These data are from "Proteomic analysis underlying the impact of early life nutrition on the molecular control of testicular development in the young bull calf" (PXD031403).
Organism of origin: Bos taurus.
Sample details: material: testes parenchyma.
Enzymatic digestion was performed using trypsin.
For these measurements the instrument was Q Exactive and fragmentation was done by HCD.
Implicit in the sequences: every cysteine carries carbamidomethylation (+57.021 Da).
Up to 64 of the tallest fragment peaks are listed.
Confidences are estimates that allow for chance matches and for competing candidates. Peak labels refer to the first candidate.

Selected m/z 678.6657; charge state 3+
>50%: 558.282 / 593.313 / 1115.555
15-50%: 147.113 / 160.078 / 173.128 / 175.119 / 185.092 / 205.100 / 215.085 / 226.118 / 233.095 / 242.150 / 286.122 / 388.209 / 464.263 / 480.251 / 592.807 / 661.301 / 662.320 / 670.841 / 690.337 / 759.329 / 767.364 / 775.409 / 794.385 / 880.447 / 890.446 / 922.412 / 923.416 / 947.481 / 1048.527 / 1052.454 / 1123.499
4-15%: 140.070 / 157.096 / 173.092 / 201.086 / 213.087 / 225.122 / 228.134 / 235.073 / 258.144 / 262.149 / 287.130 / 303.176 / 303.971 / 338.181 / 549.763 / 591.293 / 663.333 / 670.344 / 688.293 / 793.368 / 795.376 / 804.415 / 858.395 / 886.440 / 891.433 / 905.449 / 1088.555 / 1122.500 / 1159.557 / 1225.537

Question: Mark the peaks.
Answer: 147.113 [y1 +K], 690.337 [y6], 890.446 [y8 +SL], 947.481 [y9 +G], 1048.527 [y10 +T], 185.092 [b2 +SP], 688.293 [b6], 759.329 [b7 +A], 858.395 [b8 +V], 558.282 [y5-17], 1159.557 [y11-17], 157.096 [a2], 258.144 [GSL internal]

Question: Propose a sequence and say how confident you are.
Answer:
1) SPM[+15.9949]VEQAVQTGSLDNLNSK 99%

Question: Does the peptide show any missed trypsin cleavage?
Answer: None.

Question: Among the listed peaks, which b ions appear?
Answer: b2, b6, b7 and b8.